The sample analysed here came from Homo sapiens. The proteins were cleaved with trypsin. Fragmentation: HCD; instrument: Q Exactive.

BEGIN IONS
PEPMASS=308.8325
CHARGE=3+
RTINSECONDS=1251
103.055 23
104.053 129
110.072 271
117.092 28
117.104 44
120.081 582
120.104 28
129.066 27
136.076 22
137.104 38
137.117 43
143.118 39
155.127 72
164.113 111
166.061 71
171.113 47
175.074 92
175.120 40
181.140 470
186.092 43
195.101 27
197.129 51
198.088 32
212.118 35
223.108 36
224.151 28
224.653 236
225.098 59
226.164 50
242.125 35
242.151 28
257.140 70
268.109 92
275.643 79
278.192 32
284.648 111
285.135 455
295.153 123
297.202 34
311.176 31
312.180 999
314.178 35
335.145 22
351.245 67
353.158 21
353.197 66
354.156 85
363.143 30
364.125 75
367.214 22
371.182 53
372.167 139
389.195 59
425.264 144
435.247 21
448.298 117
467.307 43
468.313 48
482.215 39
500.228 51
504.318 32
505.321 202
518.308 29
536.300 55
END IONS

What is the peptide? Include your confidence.
  FHSQLMR[Label:13C(6)]	98%

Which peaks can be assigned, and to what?
312.18 y2, 120.08 imm(F), 181.14 y1, 285.14 b2, 110.07 imm(H), 425.26 y3, 372.17 b3, 104.05 imm(M), 295.15 y2-NH3, 164.11 y1-NH3, 354.16 b3-H2O, 257.14 a2, 225.10 int HS, 536.30 y4-NH3, 500.23 b4, 482.22 b4-H2O, 242.15 int QL, 335.15 int HSQ-H2O, 353.16 int HSQ

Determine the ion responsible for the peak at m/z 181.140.
m/z 181.140 is due to y1, that is, the last residue (R), charge 1+.